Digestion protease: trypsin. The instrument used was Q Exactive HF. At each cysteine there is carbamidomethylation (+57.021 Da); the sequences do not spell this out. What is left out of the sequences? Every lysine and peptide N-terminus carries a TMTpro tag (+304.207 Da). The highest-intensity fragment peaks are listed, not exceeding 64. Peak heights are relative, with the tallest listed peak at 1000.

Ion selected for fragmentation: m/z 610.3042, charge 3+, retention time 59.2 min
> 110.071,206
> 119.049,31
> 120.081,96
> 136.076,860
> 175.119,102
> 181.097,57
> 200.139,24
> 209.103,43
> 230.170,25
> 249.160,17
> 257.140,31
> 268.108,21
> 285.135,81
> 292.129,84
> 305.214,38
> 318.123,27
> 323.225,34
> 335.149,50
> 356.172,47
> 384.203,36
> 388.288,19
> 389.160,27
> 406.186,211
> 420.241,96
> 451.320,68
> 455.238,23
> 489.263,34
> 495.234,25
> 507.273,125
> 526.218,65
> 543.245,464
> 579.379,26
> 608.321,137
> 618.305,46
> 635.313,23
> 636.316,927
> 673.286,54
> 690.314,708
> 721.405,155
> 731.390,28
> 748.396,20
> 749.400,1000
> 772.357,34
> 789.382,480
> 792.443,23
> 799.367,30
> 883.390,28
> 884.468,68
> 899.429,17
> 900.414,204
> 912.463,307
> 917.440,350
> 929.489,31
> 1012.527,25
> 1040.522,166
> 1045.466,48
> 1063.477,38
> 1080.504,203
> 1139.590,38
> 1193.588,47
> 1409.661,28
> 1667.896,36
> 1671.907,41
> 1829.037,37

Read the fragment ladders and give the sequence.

The 3+ precursor at m/z 610.3042 corresponds to a neutral mass of 1827.891 Da.

The y series is read from the C-terminus and starts from water plus a proton (19.018):
y1 175.119: +156.101 = R
y2 335.149: +160.030 = C(+57.02)
y3 406.186: +71.037 = A
y4 543.245: +137.059 = H
y5 690.314: +147.069 = F
y6 789.382: +99.068 = V
y7 917.440: +128.058 = Q
y8 1080.504: +163.064 = Y
y9 1193.588: +113.084 = L/I
y11 1409.661: +216.073 = possibly D + T, or E + S (order not shown)
MH+ - last y ion: 419.24 = D with the terminal +304.21

b-ion ladder, read starting at the N-terminus, from a single proton (1.007):
b1 420.241: +419.234 = D with the terminal +304.21
b2 507.273: +87.032 = S
b3 636.316: +129.043 = E
b4 749.400: +113.084 = L/I
b5 912.463: +163.063 = Y
b6 1040.522: +128.059 = Q
b7 1139.590: +99.068 = V

Calculated mass 1827.890 Da; matched peptide DSELYQVFHACR. The ladders do not distinguish L from I.

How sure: 99%
Peak assignments:
110.07,Imm-H
120.08,Imm-F
136.08,Imm-Y
175.12,y1
209.10,internal HA
257.14,internal FH-CO
285.14,internal FH
292.13,internal YQ
305.21,whole tag
318.12,y2-NH3
335.15,y2
356.17,internal FHA
384.20,internal VFH
389.16,y3-NH3
406.19,y3
420.24,b1
455.24,internal VFHA
489.26,b2-H2O
507.27,b2
526.22,y4-NH3
543.25,y4
608.32,a3
618.31,b3-H2O
636.32,b3
673.29,y5-NH3
690.31,y5
721.41,a4
731.39,b4-H2O
749.40,b4
772.36,y6-NH3
789.38,y6
884.47,a5
900.41,y7-NH3
912.46,b5
917.44,y7
1012.53,a6
1040.52,b6
1063.48,y8-NH3
1080.50,y8
1139.59,b7
1193.59,y9
1409.66,y11